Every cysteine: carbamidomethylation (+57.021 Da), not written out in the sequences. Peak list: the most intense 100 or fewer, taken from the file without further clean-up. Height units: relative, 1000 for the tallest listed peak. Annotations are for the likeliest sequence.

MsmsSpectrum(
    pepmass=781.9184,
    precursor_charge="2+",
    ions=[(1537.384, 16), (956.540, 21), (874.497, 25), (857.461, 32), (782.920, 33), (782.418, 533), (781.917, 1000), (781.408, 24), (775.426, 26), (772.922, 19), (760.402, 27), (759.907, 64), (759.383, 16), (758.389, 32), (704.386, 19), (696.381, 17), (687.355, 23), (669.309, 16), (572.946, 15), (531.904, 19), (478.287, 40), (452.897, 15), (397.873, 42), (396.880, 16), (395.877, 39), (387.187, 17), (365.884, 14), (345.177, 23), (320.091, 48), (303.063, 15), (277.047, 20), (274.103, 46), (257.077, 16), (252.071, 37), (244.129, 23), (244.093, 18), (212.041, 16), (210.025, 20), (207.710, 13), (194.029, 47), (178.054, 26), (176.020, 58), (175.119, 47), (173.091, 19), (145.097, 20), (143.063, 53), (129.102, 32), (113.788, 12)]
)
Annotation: {"781.917": "precursor 2+", "782.418": "precursor 2+ M+1", "175.119": "y(1)", "478.287": "y(3)", "782.920": "precursor 2+ M+2", "758.389": "y(6)-NH3", "857.461": "y(7)-NH3", "775.426": "y(6)", "874.497": "y(7)", "345.177": "b(4)", "687.355": "y(5)-NH3", "244.129": "b(3)", "956.540": "y(8)-NH3", "145.097": "a(2)", "173.091": "b(2)", "772.922": "precursor-H2O 2+", "704.386": "y(5)"}
Peptide: TAATSSAVVAPERFR
Match probability: 99%
Next best: none
Modified residues: none | Chemical formula: C67H111N21O22 | Monoisotopic mass: 1561.8213 Da | Mass error: +0.6 ppm | Share of listed intensity explained: 70% | Bonds covered: 8 of 14 | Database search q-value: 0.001 | Protein match: Large ribosomal subunit protein uL15c (RPL15, P25873) | Organism: Arabidopsis thaliana | Precursor neutral mass: 1561.822 Da | Cleavage: one end was not made by the enzyme | Residues the ladder does not order: T1-A2, S5-V8, P11-E12, R13-F14

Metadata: The analysed material came from Arabidopsis thaliana. Digestion protease: trypsin. For these measurements the instrument was Q Exactive.